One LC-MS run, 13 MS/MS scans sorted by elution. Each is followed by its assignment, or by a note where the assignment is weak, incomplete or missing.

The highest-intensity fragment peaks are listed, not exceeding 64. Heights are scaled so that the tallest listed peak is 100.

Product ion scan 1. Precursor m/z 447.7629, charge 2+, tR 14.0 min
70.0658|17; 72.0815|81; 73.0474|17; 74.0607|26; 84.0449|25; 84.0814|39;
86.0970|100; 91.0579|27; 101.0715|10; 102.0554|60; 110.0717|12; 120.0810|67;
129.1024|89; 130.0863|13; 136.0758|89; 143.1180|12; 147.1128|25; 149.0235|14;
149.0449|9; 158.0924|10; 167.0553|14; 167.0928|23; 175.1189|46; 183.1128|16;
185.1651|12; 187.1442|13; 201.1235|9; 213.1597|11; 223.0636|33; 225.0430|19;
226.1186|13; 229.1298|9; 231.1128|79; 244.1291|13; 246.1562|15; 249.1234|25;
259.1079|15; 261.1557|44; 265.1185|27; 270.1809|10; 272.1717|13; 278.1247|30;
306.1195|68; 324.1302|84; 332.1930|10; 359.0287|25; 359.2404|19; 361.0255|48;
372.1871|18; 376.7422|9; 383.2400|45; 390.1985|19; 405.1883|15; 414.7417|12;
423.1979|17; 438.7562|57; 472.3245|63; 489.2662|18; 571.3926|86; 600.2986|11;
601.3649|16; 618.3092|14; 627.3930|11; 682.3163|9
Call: EH[+57.0215]VLLAR, probability 0.75
Precursor neutral mass: 893.511 Da
Fragment assignments: immonium V 72.08, immonium E-H2O 84.04, immonium L/I 86.10, a1 102.06, immonium H 110.07, y1-NH3 158.09, y1 175.12, internal VL-CO 185.17, internal VL 213.16, y2-NH3 229.13, y2 246.16, b2-H2O 306.12, b2 324.13, y3 359.24, y6^2 383.24, b3-H2O 405.19, b3 423.20, parent-H2O^2 438.76, y4 472.32, y5 571.39

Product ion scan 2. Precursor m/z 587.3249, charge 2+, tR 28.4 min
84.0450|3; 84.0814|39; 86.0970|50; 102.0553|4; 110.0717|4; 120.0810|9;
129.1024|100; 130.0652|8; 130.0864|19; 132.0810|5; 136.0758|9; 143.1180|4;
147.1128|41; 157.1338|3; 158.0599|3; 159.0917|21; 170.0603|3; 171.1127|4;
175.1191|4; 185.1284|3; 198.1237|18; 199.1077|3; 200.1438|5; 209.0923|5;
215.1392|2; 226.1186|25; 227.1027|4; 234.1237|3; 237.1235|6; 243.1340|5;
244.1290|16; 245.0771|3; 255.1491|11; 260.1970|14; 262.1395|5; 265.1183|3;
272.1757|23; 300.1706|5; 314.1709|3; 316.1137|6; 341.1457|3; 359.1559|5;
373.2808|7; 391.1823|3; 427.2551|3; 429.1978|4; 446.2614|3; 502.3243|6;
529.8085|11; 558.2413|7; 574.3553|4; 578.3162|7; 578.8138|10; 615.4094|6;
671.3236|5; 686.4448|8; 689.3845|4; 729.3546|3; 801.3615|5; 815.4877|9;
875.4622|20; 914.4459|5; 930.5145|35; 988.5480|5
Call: KN[+0.9840]DELEIALK, probability 0.85; alternatively KN[+0.9840]DELEAILK, probability 0.10
Two adjacent residues could be the other way round.
Mods: deamidation on N2; Precursor mass error: +5.4 ppm; Intensity explained: 60%; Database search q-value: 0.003; Protein: Oxygen sensor histidine kinase NreB (degS, L7VP30); Residues: 58-67; Precursor neutral mass: 1172.635 Da
Fragment assignments under the best match: immonium E-H2O 84.05, immonium K-NH3 84.08, immonium L/I 86.10, immonium E 102.06, y1-H2O 129.10, y1-NH3 130.09, y1 147.11, b2-H2O 226.12, b2-NH3 227.10, b2 244.13, y2 260.20, internal EIA 314.17, b3-H2O 341.15, b3 359.16, internal LEIA 427.26, parent-H2O^2 578.32, parent-NH3^2 578.81, y6 686.44, y7 815.49, b8 914.45, y8 930.51

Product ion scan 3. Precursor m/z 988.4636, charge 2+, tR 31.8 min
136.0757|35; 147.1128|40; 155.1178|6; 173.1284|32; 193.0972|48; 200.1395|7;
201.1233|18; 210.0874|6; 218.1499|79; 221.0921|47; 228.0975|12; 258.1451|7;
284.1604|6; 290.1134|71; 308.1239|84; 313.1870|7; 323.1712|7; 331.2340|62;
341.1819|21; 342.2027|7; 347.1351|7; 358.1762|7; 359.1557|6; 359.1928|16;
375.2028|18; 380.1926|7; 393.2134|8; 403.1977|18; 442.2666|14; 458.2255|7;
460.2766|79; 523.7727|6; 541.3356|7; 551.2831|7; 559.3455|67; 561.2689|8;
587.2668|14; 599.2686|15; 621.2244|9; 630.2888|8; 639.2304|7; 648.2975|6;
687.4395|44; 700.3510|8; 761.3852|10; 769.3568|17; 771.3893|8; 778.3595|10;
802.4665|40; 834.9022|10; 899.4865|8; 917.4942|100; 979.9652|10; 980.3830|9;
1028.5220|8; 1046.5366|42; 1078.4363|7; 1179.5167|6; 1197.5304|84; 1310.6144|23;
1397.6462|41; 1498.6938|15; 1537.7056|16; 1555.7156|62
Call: GYSIGTSLC[+47.9847]EDDKVELAK, probability 0.90
Mods: trioxidation on C9; Precursor mass error: +1.7 ppm; Intensity explained: 85%; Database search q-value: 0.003; Protein: Phosphoglycerate kinase (pgk, A3DBQ0); Residues: 234-251; Precursor neutral mass: 1974.913 Da
Fragment assignments: immonium Y 136.08, y1 147.11, a2 193.10, y2-H2O 200.14, y2-NH3 201.12, y2 218.15, b2 221.09, internal SIG 258.15, b3-H2O 290.11, b3 308.12, y3 331.23, internal VEL 342.20, internal DDK 359.16, internal SIGT 359.19, b4-H2O 403.20, y4-H2O 442.27, internal DDKV 458.23, y4 460.28, y9^2 523.77, y5-H2O 541.34, y5 559.35, b6-H2O 561.27, y10^2 599.27, b7-H2O 648.30, y6 687.44, b8-H2O 761.39, y14-H2O^2 769.36, y14^2 778.36, y7 802.47, y15^2 834.90, y8-H2O 899.49, y8 917.49, y9-H2O 1028.52, y9 1046.54, y10-H2O 1179.52, y10 1197.53, y11 1310.61, y12 1397.65, y13 1498.69, y14-H2O 1537.71, y14 1555.72

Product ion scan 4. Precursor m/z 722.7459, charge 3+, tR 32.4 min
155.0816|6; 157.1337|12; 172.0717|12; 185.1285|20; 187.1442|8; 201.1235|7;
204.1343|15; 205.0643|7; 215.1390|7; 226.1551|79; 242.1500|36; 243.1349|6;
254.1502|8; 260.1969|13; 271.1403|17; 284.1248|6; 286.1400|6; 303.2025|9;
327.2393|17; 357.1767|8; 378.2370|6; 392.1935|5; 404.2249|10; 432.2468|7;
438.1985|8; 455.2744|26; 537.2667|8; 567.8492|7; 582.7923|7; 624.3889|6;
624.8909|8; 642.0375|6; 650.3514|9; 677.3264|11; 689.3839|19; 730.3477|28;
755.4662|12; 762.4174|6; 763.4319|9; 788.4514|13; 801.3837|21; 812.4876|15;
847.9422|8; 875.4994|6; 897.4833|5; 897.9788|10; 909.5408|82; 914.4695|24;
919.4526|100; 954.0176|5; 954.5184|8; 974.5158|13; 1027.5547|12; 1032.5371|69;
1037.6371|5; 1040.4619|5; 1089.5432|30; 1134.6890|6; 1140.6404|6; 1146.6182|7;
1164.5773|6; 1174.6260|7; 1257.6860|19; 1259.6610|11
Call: no peptide assigned
Precursor neutral mass: 2165.216 Da

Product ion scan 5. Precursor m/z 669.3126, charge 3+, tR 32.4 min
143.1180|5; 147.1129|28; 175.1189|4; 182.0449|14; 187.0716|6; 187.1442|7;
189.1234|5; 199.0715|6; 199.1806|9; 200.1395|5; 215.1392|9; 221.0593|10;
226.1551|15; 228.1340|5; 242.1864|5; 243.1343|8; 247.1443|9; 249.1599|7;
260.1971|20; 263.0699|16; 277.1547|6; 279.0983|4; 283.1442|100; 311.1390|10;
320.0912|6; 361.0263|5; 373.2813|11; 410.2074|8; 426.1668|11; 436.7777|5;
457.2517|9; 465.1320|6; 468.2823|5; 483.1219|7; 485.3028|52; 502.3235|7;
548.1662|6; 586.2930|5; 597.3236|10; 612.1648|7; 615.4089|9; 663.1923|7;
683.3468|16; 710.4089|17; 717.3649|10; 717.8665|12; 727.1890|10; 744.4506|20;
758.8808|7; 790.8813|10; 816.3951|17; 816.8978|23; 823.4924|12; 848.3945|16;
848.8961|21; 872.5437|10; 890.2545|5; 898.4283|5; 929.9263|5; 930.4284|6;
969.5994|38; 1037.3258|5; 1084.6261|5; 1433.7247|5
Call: FYDM[+15.9949]GM[+31.9898]EDPKELELLK, probability 0.85
Mods: oxidation on M4 and dioxidation on M6; Precursor mass error: +4.9 ppm; Intensity explained: 77%; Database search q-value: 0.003; Protein: Pyrophosphate--fructose 6-phosphate 1-phosphotransferase (pfp, L7VQ55); Residues: 55-70; Precursor neutral mass: 2004.916 Da
Fragment assignments: y1 147.11, y3^2 187.14, internal EL-CO 215.14, internal GM[+31.9898] 221.06, internal PK 226.16, y2-H2O 242.19, internal EL 243.13, y2 260.20, internal DM[+15.9949] 263.07, internal YD 279.10, a2 283.14, b2 311.14, internal DM[+15.9949]G 320.09, y3 373.28, b3 426.17, y7^2 436.78, internal GM[+31.9898]ED 465.13, internal PKEL 468.28, internal DM[+15.9949]GM[+31.9898] 483.12, y8^2 485.30, y4 502.32, internal PKELE 597.32, y5 615.41, internal PKELEL 710.41, y12^2 717.36, y12^2 isotope 717.87, y6 744.45, y13-CH4SO^2 758.88, y13^2 790.88, y14-CH4SO^2 816.40, y14-CH4SO^2 isotope 816.90, y14^2 848.39, y14^2 isotope 848.90, y7 872.54, y15^2 929.93, y15^2 isotope 930.43, y8 969.60, b8 1037.33, y9 1084.63, y12 1433.72

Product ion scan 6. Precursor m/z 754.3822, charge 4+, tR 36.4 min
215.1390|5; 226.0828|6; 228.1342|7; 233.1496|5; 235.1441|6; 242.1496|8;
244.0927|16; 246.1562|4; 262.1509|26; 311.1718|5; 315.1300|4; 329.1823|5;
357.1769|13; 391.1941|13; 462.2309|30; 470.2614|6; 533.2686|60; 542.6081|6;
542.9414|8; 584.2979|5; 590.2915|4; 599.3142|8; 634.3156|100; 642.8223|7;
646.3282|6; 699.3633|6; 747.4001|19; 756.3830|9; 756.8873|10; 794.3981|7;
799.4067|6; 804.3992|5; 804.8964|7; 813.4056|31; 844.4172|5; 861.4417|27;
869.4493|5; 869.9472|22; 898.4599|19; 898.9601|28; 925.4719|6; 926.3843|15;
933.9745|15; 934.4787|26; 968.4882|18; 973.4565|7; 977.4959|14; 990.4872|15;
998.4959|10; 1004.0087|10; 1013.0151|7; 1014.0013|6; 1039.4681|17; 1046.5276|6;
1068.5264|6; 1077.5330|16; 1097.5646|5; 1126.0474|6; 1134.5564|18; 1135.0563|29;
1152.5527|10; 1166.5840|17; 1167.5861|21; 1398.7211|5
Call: LGAYQ[+0.9840]NRLEHTINNLGASAENLTAAESR, probability 0.50; alternatively LGAYQN[+0.9840]RLEHTINNLGASAENLTAAESR, probability 0.45
The fragments leave the site open.
Protein: Flagellin (fla, L7VMT1); Residues: 345-372; Precursor neutral mass: 3013.500 Da
Fragment assignments under the best match: internal TI 215.14, internal IN 228.13, b3 242.15, internal Q[+0.9840]N 244.09, y2 262.15, internal TIN-H2O 311.17, internal AEN 315.13, internal TIN 329.18, internal ENL 357.18, y3 391.19, y4 462.23, y5 533.27, b14^3 542.61, b14^3 isotope 542.94, b16^3 599.31, y6 634.32, b11^2 642.82, b12^2 699.36, y7 747.40, b13^2 756.38, b13^2 isotope 756.89, b22^3 794.40, b7 804.40, b14-NH3^2 804.90, b14^2 813.41, y8-NH3 844.42, y8 861.44, b15^2 869.95, b16^2 898.46, b16^2 isotope 898.96, b17-NH3^2 925.47, b17^2 933.97, b17^2 isotope 934.48, b18-H2O^2 968.49, y9-NH3 973.46, b18^2 977.50, y9 990.49, b19-H2O^2 1004.01, b19^2 1013.02, b9 1046.53, b20-H2O^2 1068.53, b20^2 1077.53, b21-NH3^2 1126.05, b21^2 1134.56, b21^2 isotope 1135.06

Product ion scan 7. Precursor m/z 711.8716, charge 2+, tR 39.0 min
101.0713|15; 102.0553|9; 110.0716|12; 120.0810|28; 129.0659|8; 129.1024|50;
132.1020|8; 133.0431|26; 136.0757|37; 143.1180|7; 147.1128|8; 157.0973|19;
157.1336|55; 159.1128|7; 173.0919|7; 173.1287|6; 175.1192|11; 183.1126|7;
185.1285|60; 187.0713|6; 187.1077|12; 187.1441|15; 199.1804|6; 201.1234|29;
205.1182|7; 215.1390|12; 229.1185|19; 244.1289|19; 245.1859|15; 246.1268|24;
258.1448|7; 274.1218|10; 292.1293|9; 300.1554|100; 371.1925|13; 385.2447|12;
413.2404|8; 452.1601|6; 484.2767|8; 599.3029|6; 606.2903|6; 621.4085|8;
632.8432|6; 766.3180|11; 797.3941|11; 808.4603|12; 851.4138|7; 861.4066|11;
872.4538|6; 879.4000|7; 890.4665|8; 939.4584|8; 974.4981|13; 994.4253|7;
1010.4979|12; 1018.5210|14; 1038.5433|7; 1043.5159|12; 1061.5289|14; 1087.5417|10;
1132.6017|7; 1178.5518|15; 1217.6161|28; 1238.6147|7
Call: LADLADKYQC[+57.0215]IL, probability 0.99
Mods: carbamidomethylation on C10; Precursor mass error: +4.4 ppm; Intensity explained: 45%; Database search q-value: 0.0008; Protein: 8-amino-7-oxononanoate synthase (COPRO5265_1289, B5Y9Z4); Residues: 191-202; Precursor neutral mass: 1421.729 Da; Peptide ends: one end was not made by the enzyme
Fragment assignments: immonium Q 101.07, y1 132.10, immonium C(cam) 133.04, immonium Y 136.08, a2 157.13, b2 185.13, y2 245.19, b3 300.16, internal ADLA 371.19, a4 385.24, b4 413.24, internal YQC[+57.0215] 452.16, b5 484.28, b6 599.30, b8-H2O 872.45, b8 890.47, y7 939.46, y8 1010.50, b9 1018.52, b10 1178.55, y10 1238.61

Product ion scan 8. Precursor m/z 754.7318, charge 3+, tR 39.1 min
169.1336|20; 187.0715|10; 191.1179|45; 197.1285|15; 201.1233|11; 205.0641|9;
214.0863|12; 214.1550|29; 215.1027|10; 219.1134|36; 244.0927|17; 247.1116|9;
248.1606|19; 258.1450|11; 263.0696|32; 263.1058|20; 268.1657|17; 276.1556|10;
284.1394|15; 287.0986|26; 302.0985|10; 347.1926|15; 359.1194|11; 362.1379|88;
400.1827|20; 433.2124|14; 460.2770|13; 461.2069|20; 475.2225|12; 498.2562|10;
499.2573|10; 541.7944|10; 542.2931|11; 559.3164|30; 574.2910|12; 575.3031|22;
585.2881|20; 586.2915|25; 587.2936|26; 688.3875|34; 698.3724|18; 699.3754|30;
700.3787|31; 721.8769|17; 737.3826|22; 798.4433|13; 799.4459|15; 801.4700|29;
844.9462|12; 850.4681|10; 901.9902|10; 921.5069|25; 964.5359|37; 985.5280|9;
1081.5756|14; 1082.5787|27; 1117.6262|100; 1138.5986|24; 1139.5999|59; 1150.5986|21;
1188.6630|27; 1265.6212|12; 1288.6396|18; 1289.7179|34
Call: VDM[+15.9949]VLGNDITAPVAIK[+57.0215]EFEK, probability 0.65; alternatively VDM[+15.9949]VLGNDITAPVAIKE[+57.0215]FEK, probability 0.10
The fragments leave the site open.
Precursor neutral mass: 2261.174 Da
Fragment assignments under the best match: b2 215.10, y2-H2O 258.15, internal APV 268.17, y2 276.16, internal GND 287.10, b3 362.14, internal LGND 400.18, a4 433.21, b4 461.21, internal DM[+15.9949]VL 475.22, y9^2 559.32, b5 574.29, y5 737.38, y15^2 844.95, y6 850.47, y7 921.51, y9 1117.63, y10 1188.66, y11 1289.72

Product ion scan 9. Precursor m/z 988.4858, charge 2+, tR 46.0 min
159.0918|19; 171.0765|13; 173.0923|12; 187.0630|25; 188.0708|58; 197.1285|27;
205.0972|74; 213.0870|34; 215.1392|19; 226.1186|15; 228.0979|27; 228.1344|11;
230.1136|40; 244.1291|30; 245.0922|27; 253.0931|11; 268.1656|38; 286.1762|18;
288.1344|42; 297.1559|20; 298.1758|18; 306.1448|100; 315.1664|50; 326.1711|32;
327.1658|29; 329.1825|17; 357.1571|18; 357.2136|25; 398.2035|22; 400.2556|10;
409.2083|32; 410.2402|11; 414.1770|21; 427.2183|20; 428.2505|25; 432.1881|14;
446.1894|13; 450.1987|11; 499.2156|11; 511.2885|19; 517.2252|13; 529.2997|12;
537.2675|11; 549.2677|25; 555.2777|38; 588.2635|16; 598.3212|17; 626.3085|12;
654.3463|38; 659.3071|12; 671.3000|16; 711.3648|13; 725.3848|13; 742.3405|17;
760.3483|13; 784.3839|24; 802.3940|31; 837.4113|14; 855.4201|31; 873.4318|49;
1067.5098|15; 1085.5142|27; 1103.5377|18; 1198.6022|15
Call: ITAAATSGEAPDITQVGSTW, probability 0.99
Mods: none; Precursor mass error: +1.8 ppm; Intensity explained: 68%; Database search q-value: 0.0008; Protein: Extracellular solute-binding protein family 1 (Cthe_1020, A3DE73); Residues: 97-116; Precursor neutral mass: 1974.957 Da; Peptide ends: one end was not made by the enzyme
Fragment assignments: immonium W 159.09, internal TA 173.09, b2-H2O 197.13, y1 205.10, internal PD 213.09, b2 215.14, internal TAA-H2O 226.12, internal QV 228.13, internal TQ 230.11, internal TAA 244.13, b3-H2O 268.17, b3 286.18, y2-H2O 288.13, y2 306.14, internal TAAA 315.17, internal PDI 326.17, internal TQV 329.18, b4 357.21, a5 400.26, b5-H2O 410.24, internal PDIT 427.22, b5 428.25, y4-H2O 432.19, y4 450.20, b6-H2O 511.29, b6 529.30, y5 549.27, internal PDITQ 555.28, b7-H2O 598.32, internal PDITQV 654.35, b9-H2O 784.38, b9 802.39, b10-H2O 855.42, b10 873.43, b12-H2O 1067.51, b12 1085.51, y10 1103.54, b13 1198.60

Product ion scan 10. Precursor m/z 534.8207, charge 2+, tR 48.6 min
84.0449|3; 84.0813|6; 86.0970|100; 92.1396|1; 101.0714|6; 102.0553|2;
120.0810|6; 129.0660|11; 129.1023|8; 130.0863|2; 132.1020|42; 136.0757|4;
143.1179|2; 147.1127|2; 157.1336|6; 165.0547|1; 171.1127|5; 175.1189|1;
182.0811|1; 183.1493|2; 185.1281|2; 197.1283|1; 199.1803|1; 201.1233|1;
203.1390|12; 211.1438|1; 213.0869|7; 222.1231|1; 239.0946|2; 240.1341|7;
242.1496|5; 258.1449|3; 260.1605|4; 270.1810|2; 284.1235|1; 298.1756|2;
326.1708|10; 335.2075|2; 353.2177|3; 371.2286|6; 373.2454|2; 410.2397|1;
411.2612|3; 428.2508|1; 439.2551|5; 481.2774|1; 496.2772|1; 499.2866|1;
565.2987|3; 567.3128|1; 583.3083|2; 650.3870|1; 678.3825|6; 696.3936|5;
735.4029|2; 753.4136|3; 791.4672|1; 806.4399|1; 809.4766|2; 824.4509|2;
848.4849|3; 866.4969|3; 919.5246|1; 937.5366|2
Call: EKLPDILGAL, probability 0.99
Mods: none; Precursor mass error: +3.9 ppm; Intensity explained: 81%; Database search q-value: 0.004; Protein: DNA polymerase I (polA, B5Y8H3); Residues: 87-96; Precursor neutral mass: 1067.627 Da; Peptide ends: one end was not made by the enzyme
Fragment assignments: immonium E-H2O 84.04, immonium K-NH3 84.08, immonium L/I 86.10, internal GA-CO 101.07, a1 102.06, internal GA 129.07, y1 132.10, internal LG-CO 143.12, internal LG 171.11, internal LP-CO 183.15, y2-H2O 185.13, y2 203.14, internal LP 211.14, internal PD 213.09, b2-H2O 240.13, y3-H2O 242.15, b2 258.14, y3 260.16, internal LPD 326.17, b3-H2O 353.22, b3 371.23, y4 373.25, internal LPDI 439.26, internal PDILG 496.28, b5-H2O 565.30, internal PDILGA 567.31, b5 583.31, b6-H2O 678.38, b6 696.39, b7-H2O 791.47, b7 809.48, b8-H2O 848.48, b8 866.50, b9-H2O 919.52, b9 937.54

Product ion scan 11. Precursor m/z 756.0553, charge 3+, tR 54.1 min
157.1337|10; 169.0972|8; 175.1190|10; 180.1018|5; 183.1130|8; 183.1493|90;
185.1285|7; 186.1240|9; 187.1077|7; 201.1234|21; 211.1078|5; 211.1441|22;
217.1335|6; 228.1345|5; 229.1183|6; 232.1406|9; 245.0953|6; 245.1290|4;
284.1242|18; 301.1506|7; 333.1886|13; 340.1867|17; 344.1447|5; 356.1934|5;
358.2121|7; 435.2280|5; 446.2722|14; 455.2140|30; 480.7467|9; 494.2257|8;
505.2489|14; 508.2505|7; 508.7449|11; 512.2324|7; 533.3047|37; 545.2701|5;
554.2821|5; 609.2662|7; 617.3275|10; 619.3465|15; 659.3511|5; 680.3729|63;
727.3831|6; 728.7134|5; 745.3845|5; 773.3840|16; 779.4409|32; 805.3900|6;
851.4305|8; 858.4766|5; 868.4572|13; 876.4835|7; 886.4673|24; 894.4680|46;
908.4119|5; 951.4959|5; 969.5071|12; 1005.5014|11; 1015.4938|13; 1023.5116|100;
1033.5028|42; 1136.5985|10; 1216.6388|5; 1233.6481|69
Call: EVDK[+57.0215]PFLM[+15.9949]PIEDVFSITGR, probability 0.70
Precursor neutral mass: 2265.144 Da
Fragment assignments: y1 175.12, internal PI-CO 183.15, a2 201.12, b2-H2O 211.11, internal PI 211.14, internal PF-CO 217.13, b2 229.12, y2 232.14, internal M[+15.9949]P 245.10, internal PF 245.13, internal DK[+57.0215] 301.15, y3 333.19, internal PIE 340.19, b3 344.14, internal PFL 358.21, b7-NH3^2 435.23, y4 446.27, internal PIED 455.21, internal PFLM[+15.9949] 505.25, b8-H2O^2 508.25, b8-NH3^2 508.74, b4-NH3 512.23, y5 533.30, internal DK[+57.0215]PF 545.27, internal PIEDV 554.28, y11^2 617.33, y6 680.37, a6 745.38, b6 773.38, y7 779.44, a7 858.48, b7-H2O 868.46, b7 886.47, y8 894.47, b8-CH4SO 969.51, y9-H2O 1005.50, b8-H2O 1015.49, y9 1023.51, b8 1033.50, y10 1136.60, y11 1233.65

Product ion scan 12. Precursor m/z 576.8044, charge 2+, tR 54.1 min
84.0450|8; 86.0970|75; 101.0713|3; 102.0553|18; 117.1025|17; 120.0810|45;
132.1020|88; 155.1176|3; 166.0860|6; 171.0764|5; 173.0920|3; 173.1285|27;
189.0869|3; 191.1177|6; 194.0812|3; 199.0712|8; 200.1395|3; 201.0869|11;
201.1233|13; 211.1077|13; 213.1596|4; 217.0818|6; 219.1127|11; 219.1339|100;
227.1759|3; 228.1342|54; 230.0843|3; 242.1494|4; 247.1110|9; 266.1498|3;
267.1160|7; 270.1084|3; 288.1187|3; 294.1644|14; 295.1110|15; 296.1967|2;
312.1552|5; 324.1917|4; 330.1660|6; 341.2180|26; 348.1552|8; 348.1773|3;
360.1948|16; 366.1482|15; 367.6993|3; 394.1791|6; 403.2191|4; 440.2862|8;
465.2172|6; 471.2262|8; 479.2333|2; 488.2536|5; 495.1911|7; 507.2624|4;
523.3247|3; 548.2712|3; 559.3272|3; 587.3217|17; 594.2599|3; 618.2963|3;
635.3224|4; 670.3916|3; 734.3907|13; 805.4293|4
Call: VQLVM[+15.9949]FAESL, probability 0.99
Mods: oxidation on M5; Precursor mass error: +4.0 ppm; Intensity explained: 85%; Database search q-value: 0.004; Protein: Cys/Met metabolism pyridoxal-phosphate-dependent protein (Cthe_2799, A3DJ69); Residues: 323-332; Precursor neutral mass: 1151.594 Da; Peptide ends: one end was not made by the enzyme
Fragment assignments: immonium E-H2O 84.05, immonium L/I 86.10, immonium Q 101.07, immonium E 102.06, immonium F 120.08, y1 132.10, internal AE-CO 173.09, internal ES-CO 189.09, internal FA-CO 191.12, internal ES-H2O 199.07, a2 200.14, internal AE 201.09, y2-H2O 201.12, b2-NH3 211.11, internal LV 213.16, internal ES 217.08, internal FA 219.11, y2 219.13, b2 228.13, internal QL 242.15, internal VM[+15.9949] 247.11, internal M[+15.9949]F-CO 267.12, internal AES-H2O 270.11, internal AES 288.12, internal M[+15.9949]F 295.11, b3-NH3 324.19, y3-H2O 330.17, b3 341.22, internal FAE 348.16, y3 348.18, internal LVM[+15.9949] 360.19, internal M[+15.9949]FA 366.15, internal VM[+15.9949]F 394.18, b4 440.29, internal VM[+15.9949]FA 465.22, internal QLVM[+15.9949] 488.25, internal M[+15.9949]FAE 495.19, internal LVM[+15.9949]F 507.26, b5-CH4SO 523.32, y5-H2O 548.27, a5 559.33, b5 587.32, b6-CH4SO 670.39, b6 734.39, b7 805.43

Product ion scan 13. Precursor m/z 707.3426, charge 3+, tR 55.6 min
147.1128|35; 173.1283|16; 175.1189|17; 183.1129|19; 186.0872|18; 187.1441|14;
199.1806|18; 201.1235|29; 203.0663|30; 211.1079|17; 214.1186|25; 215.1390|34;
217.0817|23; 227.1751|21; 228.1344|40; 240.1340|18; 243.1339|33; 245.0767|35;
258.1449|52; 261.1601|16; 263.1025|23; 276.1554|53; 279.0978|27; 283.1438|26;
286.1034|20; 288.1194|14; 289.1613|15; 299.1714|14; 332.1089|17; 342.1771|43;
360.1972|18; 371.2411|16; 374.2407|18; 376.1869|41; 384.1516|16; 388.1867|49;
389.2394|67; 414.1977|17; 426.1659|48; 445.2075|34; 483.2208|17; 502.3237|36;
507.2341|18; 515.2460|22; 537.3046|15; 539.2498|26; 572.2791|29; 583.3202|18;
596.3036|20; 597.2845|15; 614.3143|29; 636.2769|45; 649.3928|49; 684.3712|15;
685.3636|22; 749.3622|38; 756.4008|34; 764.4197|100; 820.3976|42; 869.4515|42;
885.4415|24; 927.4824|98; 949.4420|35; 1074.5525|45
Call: unassigned
Precursor neutral mass: 2119.006 Da

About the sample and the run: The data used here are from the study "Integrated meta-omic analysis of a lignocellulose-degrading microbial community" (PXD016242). Conditions of this sample: organism: SEM1b microbial consortium (Ruminiclostridium thermocellum, Coprothermobacter proteolyticus, Methanothermobacter thermautotrophicus and others); material: cells from culture; medium: spruce cellulose medium; time: 38 h. enzyme=trypsin. Precursors were fragmented using HCD; instrument: Q Exactive.